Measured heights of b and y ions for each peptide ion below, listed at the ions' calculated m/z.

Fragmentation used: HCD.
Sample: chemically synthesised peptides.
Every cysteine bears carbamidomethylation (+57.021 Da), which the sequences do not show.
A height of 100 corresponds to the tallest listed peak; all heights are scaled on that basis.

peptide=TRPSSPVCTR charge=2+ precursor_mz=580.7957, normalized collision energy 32
175.119 14 y(1)
258.156 34 b(2)
276.167 3 y(2)
313.666 3 b(6)^2+
316.663 1 y(5)^2+
363.201 1 b(7)^2+
436.197 1 y(3)
443.216 3 b(8)^2+
452.221 24 y(8)^2+
529.273 6 b(5)
530.272 5 y(9)^2+
632.318 9 y(5)
719.350 6 y(6)
725.394 11 b(7)
806.383 6 y(7)
885.425 7 b(8)
903.435 100 y(8)
986.472 5 b(9)

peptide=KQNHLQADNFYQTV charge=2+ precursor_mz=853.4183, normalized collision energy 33
110.071 10 Imm-H
118.086 32 y(1)
219.134 45 y(2)
257.161 6 b(2)
347.193 13 y(3)
371.204 6 b(3)
410.725 4 b(7)^2+
468.238 18 b(8)^2+
508.263 29 b(4)
525.260 81 b(9)^2+
598.794 100 b(10)^2+
621.347 44 b(5)
680.326 40 b(11)^2+
744.355 22 b(12)^2+
749.405 29 b(6)
794.879 6 b(13)^2+
820.442 20 b(7)
935.469 26 b(8)
1049.512 28 b(9)
1196.581 38 b(10)
1359.644 24 b(11)

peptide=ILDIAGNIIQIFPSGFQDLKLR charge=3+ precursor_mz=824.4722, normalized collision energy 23
175.119 8 y(1)
227.175 32 b(2)
342.202 40 b(3)
455.286 8 b(4)
526.324 14 b(5)
580.825 14 y(10)^2+
654.359 13 y(11)^2+
697.388 7 b(7)
710.901 12 y(12)^2+
774.930 9 y(13)^2+
810.472 8 b(8)
831.472 36 y(14)^2+
888.014 7 y(15)^2+
945.036 7 y(16)^2+
973.547 75 y(17)^2+
1009.065 80 y(18)^2+
1051.615 5 b(10)
1063.589 3 y(9)
1065.607 25 y(19)^2+
1123.121 100 y(20)^2+
1160.642 26 y(10)
1179.663 14 y(21)^2+
1307.711 14 y(11)
1420.795 5 y(12)

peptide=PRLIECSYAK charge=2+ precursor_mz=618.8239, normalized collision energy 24
147.113 72 y(1)
218.150 40 y(2)
254.161 12 b(2)
545.771 15 b(9)^2+
609.372 26 b(5)
628.276 26 y(5)
856.435 28 b(7)
983.487 15 y(8)
1019.498 64 b(8)
1090.535 100 b(9)

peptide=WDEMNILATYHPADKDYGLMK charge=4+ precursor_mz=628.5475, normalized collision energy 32
147.113 22 y(1)
278.153 17 y(2)
302.114 10 b(2)
391.237 2 y(3)
431.156 16 b(3)
448.259 9 y(4)
562.197 9 b(4)
569.284 26 y(10)^2+
611.322 29 y(5)
637.814 23 y(11)^2+
676.240 24 b(5)
694.345 3 y(18)^3+
719.345 10 y(12)^2+
726.349 8 y(6)
769.869 25 y(13)^2+
789.324 20 b(6)
805.388 100 y(14)^2+
854.444 10 y(7)
861.930 45 y(15)^2+
918.472 7 y(16)^2+
975.493 7 y(17)^2+
1040.508 3 y(9)
1041.013 2 y(18)^2+
1137.561 60 y(10)
1274.620 4 y(11)

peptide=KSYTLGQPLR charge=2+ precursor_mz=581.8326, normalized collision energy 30
175.119 16 y(1)
216.134 18 b(2)
288.203 1 y(2)
342.214 1 y(6)^2+
379.198 9 b(3)
385.256 25 y(3)
389.708 1 b(7)^2+
392.737 1 y(7)^2+
438.235 1 b(8)^2+
474.269 2 y(8)^2+
480.245 4 b(4)
513.314 7 y(4)
570.336 77 y(5)
593.329 10 b(5)
650.351 2 b(6)
683.420 42 y(6)
778.409 6 b(7)
784.468 53 y(7)
947.531 59 y(8)
988.546 3 b(9)
1034.563 100 y(9)

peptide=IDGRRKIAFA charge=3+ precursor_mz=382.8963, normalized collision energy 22
229.118 9 b(2)
237.123 17 y(2)
299.675 1 b(5)^2+
363.722 2 b(6)^2+
420.264 5 b(7)^2+
455.783 32 b(8)^2+
459.785 25 y(8)^2+
517.299 37 y(9)^2+
529.317 100 b(9)^2+